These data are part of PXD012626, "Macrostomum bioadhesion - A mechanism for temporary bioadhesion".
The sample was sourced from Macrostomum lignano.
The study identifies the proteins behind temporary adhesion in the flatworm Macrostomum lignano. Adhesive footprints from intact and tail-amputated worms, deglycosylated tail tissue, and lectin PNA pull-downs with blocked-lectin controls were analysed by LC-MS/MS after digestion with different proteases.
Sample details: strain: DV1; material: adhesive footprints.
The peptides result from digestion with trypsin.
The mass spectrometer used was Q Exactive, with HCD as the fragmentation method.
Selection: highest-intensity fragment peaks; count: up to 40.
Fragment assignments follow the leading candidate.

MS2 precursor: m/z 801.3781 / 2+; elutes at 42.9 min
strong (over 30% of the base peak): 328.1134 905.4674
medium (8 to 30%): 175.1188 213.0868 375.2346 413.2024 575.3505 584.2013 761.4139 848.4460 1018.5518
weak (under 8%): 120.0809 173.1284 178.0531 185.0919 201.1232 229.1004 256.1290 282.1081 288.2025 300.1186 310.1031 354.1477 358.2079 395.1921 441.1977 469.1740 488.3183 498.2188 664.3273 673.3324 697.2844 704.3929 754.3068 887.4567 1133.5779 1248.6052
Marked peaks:
ion	m/z
y1 +R	175.1188
y2 +I	288.2025
y3 +S	375.2346
y4 +I	488.3183
y5 +S	575.3505
y6 +E	704.3929
y7 +G	761.4139
y8 +S	848.4460
y9 +G	905.4674
y10 +I	1018.5518
y11 +D	1133.5779
y12 +D	1248.6052
y13++ +P	673.3324
b3 +C[Pyro-carbamidomethyl]LP	354.1477
b4 +D	469.1740
b5 +D	584.2013
b6 +I	697.2844
b7 +G	754.3068
y3-NH3	358.2079
y9-H2O	887.4567
y13-H2O++	664.3273
a2	229.1004
int(SI-CO)	173.1284
int(PD-CO)	185.0919
int(SI)	201.1232
int(PD)	213.0868
int(PDD)	328.1134
int(LPDD)	441.1977
int(PDDIG)	498.2188
Best candidate: C[Pyro-carbamidomethyl]LPDDIGSGESISIR
Confidence: moderate
Precursor neutral mass: 1600.742 Da